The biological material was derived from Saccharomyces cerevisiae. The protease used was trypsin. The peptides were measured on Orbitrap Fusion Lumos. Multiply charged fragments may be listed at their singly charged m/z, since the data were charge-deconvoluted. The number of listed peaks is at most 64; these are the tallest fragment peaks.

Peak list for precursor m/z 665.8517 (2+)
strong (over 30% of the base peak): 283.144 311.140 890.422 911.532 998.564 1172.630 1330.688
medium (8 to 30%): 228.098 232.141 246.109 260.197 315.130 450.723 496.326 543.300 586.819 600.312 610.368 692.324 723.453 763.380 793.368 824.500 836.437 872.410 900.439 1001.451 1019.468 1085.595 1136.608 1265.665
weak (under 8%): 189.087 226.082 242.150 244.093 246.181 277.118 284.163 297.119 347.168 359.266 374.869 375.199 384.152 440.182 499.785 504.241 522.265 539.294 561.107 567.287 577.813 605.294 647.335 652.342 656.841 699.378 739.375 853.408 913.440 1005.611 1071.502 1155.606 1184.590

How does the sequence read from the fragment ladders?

Converting the precursor at m/z 665.8517 (2+) to neutral mass gives 1329.689 Da.

The y-ion series, read from the C-terminus, with a start of 19.018 (water plus a proton):
y2 260.197: +241.179 = tentatively K + L/I, order unknown
y3 359.266: +99.069 = V
y4 496.326: +137.060 = H
y5 610.368: +114.042 = N
y6 723.453: +113.085 = L/I
y7 824.500: +101.047 = T
y8 911.532: +87.032 = S
y9 998.564: +87.032 = S
y10 1085.595: +87.031 = S
y11 1172.630: +87.035 = S
Taking the last y ion from MH+ leaves 158.07 = tentatively A + S, or G + T, order unknown

b ladder (N-terminus first), start = proton (1.007):
b(n) 246.109: +245.102 = tentatively M + N, order unknown
b(n) 1071.502: +825.393 = an unassigned stretch
b(n) 1184.590: +113.088 = L/I
MH+ minus water minus the last b ion: 128.10 = K

So far the sequence reads [gap 158.07]SSSSTLNHVLK, with masses in place of the unread parts. L stands for leucine or isoleucine, which have the same mass.

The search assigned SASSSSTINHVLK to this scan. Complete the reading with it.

Gap 158.07 -> SA (158.069)
Peptide mass: 1329.689 Da (calculated).

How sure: 99%
Assignments: {"int ST": 189.087, "b3-H2O": 228.098, "b3": 246.109, "y2": 260.197, "b4-H2O": 315.130, "y3": 359.266, "y4": 496.326, "y9++": 499.785, "y10++": 543.300, "y11-H2O++": 577.813, "y11++": 586.819, "y5": 610.368, "prec-H2O++": 656.841, "y6": 723.453, "y7": 824.500, "y8": 911.532, "y9": 998.564, "b11": 1071.502, "y10": 1085.595, "y11-NH3": 1155.606, "y11": 1172.630, "b12": 1184.590}